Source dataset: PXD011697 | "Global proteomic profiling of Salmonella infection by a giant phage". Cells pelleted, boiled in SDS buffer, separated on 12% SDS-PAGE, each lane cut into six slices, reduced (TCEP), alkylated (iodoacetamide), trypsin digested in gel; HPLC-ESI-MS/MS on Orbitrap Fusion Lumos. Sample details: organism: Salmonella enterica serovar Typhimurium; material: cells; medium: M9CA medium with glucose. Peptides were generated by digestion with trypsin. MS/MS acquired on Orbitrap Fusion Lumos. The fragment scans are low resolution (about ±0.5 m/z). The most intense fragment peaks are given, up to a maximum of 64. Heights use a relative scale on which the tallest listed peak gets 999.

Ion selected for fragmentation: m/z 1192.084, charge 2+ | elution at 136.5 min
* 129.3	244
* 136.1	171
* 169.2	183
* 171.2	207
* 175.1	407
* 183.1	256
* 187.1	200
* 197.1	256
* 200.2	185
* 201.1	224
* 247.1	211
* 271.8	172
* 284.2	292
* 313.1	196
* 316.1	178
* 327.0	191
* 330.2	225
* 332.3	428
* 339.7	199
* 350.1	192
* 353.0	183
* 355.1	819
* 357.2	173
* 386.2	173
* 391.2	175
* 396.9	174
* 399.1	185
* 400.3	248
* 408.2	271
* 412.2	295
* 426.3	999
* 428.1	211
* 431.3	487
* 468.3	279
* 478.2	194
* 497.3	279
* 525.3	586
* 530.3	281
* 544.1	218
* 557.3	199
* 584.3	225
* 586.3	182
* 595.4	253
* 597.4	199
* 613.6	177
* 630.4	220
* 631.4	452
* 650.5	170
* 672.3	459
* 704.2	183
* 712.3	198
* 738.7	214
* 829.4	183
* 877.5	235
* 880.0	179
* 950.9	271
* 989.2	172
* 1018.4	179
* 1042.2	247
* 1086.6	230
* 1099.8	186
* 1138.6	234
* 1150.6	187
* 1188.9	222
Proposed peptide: [-17.0265]-QATAAVM[+15.9949]VSM[+15.9949]DDTAVFVTVVGQK (confidence 99%)
PTMs: cyclisation to pyroglutamate on the N-terminus, oxidation on M7 and oxidation on M10; Share of listed intensity explained: 35%; Backbone bonds with an ion: 11 of 22
Interpreted peaks: {"332.3": "y3", "431.3": "y4", "530.3": "y5", "631.4": "y6", "877.5": "y8", "183.1": "b2", "284.2": "b3", "355.1": "b4", "426.3": "b5", "525.3": "b6", "672.3": "b7", "408.2": "b5-H2O", "497.3": "a6"}